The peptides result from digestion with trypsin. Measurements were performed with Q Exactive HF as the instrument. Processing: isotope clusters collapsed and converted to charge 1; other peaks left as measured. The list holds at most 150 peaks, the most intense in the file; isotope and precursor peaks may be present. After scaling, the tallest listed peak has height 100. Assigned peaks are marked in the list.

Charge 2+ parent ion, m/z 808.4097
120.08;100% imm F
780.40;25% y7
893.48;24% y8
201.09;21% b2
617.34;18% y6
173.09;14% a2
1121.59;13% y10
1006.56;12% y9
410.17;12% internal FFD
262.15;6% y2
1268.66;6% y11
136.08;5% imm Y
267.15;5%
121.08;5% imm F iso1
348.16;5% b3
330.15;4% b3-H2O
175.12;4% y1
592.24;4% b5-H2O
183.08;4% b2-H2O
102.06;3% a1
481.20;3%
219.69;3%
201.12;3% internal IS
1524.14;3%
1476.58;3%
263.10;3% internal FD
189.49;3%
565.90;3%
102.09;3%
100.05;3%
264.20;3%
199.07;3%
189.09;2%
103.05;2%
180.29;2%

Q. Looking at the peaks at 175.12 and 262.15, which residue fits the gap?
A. The residue matching the gap of 87.03 is serine (S), residue mass 87.03.

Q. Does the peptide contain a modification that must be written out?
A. The answer is no.

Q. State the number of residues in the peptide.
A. It has 14 residues.

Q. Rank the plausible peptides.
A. EAFFDILYGQGISR
Match confidence: confident

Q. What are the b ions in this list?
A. b2 and b3.